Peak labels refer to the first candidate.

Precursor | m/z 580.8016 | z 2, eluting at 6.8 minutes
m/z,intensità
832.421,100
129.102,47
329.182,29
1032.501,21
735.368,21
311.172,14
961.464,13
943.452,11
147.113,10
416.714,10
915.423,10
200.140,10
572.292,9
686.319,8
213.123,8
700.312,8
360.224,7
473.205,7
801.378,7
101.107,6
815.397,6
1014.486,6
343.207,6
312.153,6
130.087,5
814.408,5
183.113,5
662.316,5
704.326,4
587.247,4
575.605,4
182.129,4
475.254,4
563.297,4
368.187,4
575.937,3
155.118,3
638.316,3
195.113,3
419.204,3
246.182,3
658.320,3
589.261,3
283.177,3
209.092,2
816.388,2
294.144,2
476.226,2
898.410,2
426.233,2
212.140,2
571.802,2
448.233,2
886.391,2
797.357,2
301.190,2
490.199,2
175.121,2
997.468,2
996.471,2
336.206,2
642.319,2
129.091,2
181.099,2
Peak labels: {"832.42": "y7", "129.10": "y1-H2O", "329.18": "b3", "1032.50": "y9", "735.37": "y6", "311.17": "b3-H2O", "961.46": "y8", "943.45": "y8-H2O", "147.11": "y1", "416.71": "y7 2+", "915.42": "b8", "200.14": "b2", "572.29": "prec-NH3 2+", "686.32": "internal-PPYDNV", "360.22": "y3", "473.21": "internal-PPYD", "801.38": "b7", "101.11": "a1", "815.40": "y7-NH3", "1014.49": "b9", "312.15": "b3-NH3", "130.09": "y1-NH3", "814.41": "y7-H2O", "183.11": "b2-NH3", "587.25": "internal-PPYDN", "182.13": "b2-H2O", "475.25": "y4", "368.19": "y6 2+", "638.32": "y5", "195.11": "internal-PP", "246.18": "y2", "589.26": "internal-PYDNV", "426.23": "b4", "571.80": "prec-H2O 2+", "301.19": "a3", "997.47": "b9-NH3", "996.47": "b9-H2O"}
Candidate: KAEPPYDNVK - 0.99
Modifications: none
Cleavages seen: 9 of 9
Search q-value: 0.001
Peptide ends: one end was not made by the enzyme

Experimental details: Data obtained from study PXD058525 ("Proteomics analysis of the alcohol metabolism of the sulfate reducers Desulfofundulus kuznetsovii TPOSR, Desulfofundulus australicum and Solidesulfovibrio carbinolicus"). Experimental condition: organism: Desulfofundulus kuznetsovii; strain: TPOSR; material: cells; genotype: wild type; treatment: electron donor: lactate (control); dose: 20 mM; time: mid-exponential phase; setting: 55 °C. The proteins underwent trypsin digestion. Spectra were recorded on Orbitrap Exploris 480 using HCD fragmentation.